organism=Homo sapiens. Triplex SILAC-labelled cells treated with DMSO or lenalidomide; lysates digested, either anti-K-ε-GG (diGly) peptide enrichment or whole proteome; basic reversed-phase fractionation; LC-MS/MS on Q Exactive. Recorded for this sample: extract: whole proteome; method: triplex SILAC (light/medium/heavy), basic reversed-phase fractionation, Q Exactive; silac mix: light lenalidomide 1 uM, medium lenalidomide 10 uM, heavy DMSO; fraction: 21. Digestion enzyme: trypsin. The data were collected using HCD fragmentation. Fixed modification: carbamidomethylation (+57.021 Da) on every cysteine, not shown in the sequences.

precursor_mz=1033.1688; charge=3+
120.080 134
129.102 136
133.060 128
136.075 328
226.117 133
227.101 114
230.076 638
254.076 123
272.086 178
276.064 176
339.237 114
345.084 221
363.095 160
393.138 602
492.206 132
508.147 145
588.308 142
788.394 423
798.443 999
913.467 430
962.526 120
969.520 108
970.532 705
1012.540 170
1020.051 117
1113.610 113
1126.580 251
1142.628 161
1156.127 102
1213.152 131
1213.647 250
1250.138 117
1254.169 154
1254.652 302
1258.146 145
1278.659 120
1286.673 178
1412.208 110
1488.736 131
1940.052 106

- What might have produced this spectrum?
  DCSYFNSNAVPLKLSFQNVDPLGENIR (prob. 99%)

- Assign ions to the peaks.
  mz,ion
588.308,y5
798.443,y7
913.467,y8
1012.540,y9
1126.580,y10
1254.652,y11
1488.736,y13
1940.052,y17
970.532,y17^2
1020.051,y18^2
1156.127,y21^2
1213.152,y22^2
1286.673,y23^2
276.064,b2
363.095,b3
345.084,b3-18
508.147,b4-18
339.237,int PLK
120.080,immonium F
136.075,immonium Y
1213.647,y22^2 M+1

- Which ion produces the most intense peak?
  Ion y7 is the peak at m/z 798.443: the last 7 residues (PLGENIR), charge 1+.

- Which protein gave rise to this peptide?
  Phosphatidylinositol 4-phosphate 3-kinase C2 domain-containing subunit beta (PIK3C2B, O00750), residues 1053 to 1079.

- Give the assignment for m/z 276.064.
  m/z 276.064 is labelled b2, which refers to the first 2 residues (DC), charge 1+.

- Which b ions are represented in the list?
  b2 and b3.